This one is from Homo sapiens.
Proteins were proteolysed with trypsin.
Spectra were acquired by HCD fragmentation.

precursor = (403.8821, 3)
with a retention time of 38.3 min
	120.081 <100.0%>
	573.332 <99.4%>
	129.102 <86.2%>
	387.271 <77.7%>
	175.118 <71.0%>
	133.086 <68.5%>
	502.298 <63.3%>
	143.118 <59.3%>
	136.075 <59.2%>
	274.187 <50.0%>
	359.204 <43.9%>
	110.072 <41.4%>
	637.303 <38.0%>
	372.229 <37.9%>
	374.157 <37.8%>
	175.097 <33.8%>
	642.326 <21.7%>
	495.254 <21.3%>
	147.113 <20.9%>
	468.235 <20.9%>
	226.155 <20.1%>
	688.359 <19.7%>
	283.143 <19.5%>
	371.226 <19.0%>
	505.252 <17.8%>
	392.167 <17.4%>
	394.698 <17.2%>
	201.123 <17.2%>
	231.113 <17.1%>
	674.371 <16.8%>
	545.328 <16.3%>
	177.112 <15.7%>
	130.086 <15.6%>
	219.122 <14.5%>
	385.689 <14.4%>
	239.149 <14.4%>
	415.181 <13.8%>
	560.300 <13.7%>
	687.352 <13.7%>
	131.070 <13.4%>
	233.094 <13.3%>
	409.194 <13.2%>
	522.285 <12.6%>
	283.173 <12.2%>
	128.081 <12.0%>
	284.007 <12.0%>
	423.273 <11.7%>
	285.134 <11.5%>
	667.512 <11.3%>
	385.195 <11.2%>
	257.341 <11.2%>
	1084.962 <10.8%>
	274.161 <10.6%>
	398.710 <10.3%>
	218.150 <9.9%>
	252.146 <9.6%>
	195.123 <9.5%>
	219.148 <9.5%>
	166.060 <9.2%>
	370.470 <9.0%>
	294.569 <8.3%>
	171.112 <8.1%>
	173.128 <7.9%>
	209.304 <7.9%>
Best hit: HRN[Deamidated]LDADLVR
ID confidence: confident, 99%
Close rivals: -
Modified residues: deamidation on N3 | Share of listed intensity explained: 32% | Bonds covered: 7 of 9 | From protein: Putative RNA-binding protein 15B (RBM15B, Q8NDT2)
What each peak is: 110.072 [imm(H)], 175.118 [y1], 274.187 [y2], 387.271 [y3], 392.167 [b3-NH3], 409.194 [b3], 415.181 [int(N[Deamidated]LDA)], 502.298 [y4], 505.252 [b4-NH3], 573.332 [y5], 637.303 [b5], 688.359 [y6]